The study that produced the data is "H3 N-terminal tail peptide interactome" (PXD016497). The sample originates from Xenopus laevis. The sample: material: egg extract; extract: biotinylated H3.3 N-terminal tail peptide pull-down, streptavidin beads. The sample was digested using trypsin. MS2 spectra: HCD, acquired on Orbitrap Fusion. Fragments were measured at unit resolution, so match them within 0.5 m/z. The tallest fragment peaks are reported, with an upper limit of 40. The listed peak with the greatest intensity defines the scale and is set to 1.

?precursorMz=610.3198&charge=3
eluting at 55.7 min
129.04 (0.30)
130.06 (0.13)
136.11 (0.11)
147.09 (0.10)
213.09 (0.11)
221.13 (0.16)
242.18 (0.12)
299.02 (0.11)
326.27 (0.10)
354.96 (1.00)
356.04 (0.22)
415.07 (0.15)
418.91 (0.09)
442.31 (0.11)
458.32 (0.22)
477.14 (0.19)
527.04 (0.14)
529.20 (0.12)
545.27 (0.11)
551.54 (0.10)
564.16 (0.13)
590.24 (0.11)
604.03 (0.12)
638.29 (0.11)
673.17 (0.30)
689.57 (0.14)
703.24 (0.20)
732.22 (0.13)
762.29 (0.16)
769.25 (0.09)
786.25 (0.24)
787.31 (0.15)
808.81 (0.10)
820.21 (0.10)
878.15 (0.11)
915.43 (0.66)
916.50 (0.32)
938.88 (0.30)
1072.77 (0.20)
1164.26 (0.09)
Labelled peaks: 129.04 y1-18; 147.09 y1; 213.09 b2-17; 458.32 y8(2+); 477.14 y4; 527.04 b4-18; 545.27 b4; 564.16 b9(2+); 590.24 y5; 673.17 b5; 703.24 y6; 769.25 b6-17; 786.25 b6; 787.31 b6 iso1; 915.43 y8; 916.50 y8 iso1
Peptide call: KTWEQIQPDLLTNDK
Posterior probability: 99%
Modified residues: none
Elemental formula: C81H129N21O27
Calculated mass: 1827.9367 Da
Error: +0.5 ppm
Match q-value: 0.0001
Measured neutral mass: 1827.938 Da
Stretches of unproven order: K1-E4, P8-D9, T12-D14